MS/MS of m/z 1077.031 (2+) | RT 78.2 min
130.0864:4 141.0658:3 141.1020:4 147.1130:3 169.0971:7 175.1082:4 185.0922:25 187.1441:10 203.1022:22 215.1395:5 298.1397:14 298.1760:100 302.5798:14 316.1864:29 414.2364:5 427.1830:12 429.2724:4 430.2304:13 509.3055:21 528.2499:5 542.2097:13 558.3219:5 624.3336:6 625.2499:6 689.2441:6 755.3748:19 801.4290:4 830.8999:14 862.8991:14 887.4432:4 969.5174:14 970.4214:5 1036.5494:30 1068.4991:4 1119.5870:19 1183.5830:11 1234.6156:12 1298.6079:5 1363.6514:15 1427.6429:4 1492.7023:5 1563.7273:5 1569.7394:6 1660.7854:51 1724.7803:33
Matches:
- TTILPAEEDM(+15.99)PAIMDSFKK: very high, 99%
Mods: oxidation on M10
Elemental formula: C94H153N21O32S2
Monoisotopic mass: 2152.0432 Da
Matched intensity: 87%
Source protein: Alanine aminotransferase 2 (KK1_012566, A0A151TGW4)
Peak annotations:
* 147.1130 = y1
* 509.3055 = y4
* 624.3336 = y5
* 755.3748 = y6
* 1036.5494 = y9
* 1183.5830 = y10
* 1298.6079 = y11
* 1427.6429 = y12
* 1724.7803 = y15
* 862.8991 = y15++
* 203.1022 = b2
* 316.1864 = b3
* 429.2724 = b4
* 130.0864 = y1-NH3
* 1119.5870 = y10-CH4SO
* 1234.6156 = y11-CH4SO
* 1363.6514 = y12-CH4SO
* 1492.7023 = y13-CH4SO
* 1563.7273 = y14-CH4SO
* 1660.7854 = y15-CH4SO
* 830.8999 = y15-CH4SO++
* 185.0922 = b2-H2O
* 298.1760 = b3-H2O
* 175.1082 = a2
* 141.1020 = internal PA-CO
* 169.0971 = internal PA
* 187.1441 = internal TI-CO
* 215.1395 = internal TI
* 298.1397 = internal PAE
* 427.1830 = internal PAEE
* 528.2499 = internal PAIMD
* 542.2097 = internal PAEED
* 689.2441 = internal PAEEDM(+15.99)

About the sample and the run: Species of origin: Cajanus cajan. Sample conditions: material: leaf. Cleaved with trypsin. Tandem mass spectra were obtained on Q Exactive HF.